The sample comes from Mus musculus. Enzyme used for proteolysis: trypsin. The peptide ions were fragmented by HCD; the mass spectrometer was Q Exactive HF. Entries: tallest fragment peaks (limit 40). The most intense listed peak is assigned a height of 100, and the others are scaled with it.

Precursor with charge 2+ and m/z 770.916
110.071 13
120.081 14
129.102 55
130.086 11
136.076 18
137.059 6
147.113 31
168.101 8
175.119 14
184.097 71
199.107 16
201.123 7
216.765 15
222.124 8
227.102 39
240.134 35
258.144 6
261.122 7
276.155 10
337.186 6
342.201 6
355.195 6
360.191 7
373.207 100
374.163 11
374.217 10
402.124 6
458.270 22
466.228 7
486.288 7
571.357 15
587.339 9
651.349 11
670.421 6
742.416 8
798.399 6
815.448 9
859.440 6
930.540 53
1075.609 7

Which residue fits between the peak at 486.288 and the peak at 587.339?
Spacing 101.051 -> threonine (T), residue mass 101.048.

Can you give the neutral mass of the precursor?
The m/z less the proton mass (1.00728), all multiplied by 2, is 1539.817 Da.

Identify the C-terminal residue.
Lysine, written K.

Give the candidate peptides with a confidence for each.
[Gln->pyro-Glu]-QKPEFLK[Succinyl]TIPEK, probability 0.99

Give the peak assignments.
y(1) (147.11) | y(2) (276.16) | y(3) (373.21) | y(4) (486.29) | y(5) (587.34) | y(6) (815.45) | y(8) (1075.61) | y(10)++ (651.35) | b(2) (240.13) | b(3) (337.19) | b(4) (466.23) | y(1)-H2O (129.10) | y(1)-NH3 (130.09) | y(2)-H2O (258.14) | y(3)-H2O (355.20) | b(2)-H2O (222.12) | immonium F (120.08)

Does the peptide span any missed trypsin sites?
Zero missed sites.

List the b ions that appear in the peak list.
b2, b3 and b4.